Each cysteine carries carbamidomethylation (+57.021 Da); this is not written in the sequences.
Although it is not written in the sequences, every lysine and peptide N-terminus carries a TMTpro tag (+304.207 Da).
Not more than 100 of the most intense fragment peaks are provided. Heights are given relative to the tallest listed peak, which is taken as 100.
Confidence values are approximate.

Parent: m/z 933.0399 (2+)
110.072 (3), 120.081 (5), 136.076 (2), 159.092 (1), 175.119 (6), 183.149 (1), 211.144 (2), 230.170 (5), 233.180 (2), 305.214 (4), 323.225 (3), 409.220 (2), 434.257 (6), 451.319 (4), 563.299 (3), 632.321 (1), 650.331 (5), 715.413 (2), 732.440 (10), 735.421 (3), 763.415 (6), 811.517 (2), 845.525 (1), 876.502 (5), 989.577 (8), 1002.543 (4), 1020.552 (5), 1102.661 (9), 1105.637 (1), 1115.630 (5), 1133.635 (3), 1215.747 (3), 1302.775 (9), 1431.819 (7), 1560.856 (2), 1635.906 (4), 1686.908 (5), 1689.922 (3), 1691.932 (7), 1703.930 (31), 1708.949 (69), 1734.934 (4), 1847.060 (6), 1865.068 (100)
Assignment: EESILGSIPLLSFR (secure, 99%)
PTMs: only the fixed ones
Formula: C79[13C]7H142N18[15N]2O25
Mass error: +1.2 ppm
Matched intensity: 58%
Backbone bonds with an ion: 9 of 13
Source protein: Pleckstrin homology domain-containing family A member 6 (PLEKHA6, A0A9F5IS43)
Observed mass: 1864.065 Da
Ion assignments: 120.081 = imm. F | 175.119 = y1 | 305.214 = cleaved tag | 409.220 = y3 | 434.257 = b1 | 563.299 = b2 | 632.321 = b3-H2O | 650.331 = b3 | 715.413 = y6-NH3 | 732.440 = y6 | 735.421 = a4 | 763.415 = b4 | 845.525 = y7 | 876.502 = b5 | 989.577 = y9 | 1002.543 = b7-H2O | 1020.552 = b7 | 1102.661 = y10 | 1105.637 = a8 | 1115.630 = b8-H2O | 1133.635 = b8 | 1215.747 = y11 | 1302.775 = y12 | 1431.819 = y13 | 1865.068 = parent

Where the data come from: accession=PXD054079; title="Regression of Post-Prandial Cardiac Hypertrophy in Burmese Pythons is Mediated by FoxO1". The sample was sourced from Python bivittatus. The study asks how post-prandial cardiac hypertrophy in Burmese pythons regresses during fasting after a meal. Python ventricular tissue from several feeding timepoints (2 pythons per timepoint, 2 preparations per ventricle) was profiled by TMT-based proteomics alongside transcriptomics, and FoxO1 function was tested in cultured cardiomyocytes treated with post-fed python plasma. Recorded for this sample: material: heart ventricle tissue; mixed: pooled feeding timepoints (TMT multiplex). Digestion of the proteins employed trypsin. Measurements were performed with Q Exactive HF-X as the instrument. Note that fragments of known charge are reported as if singly charged.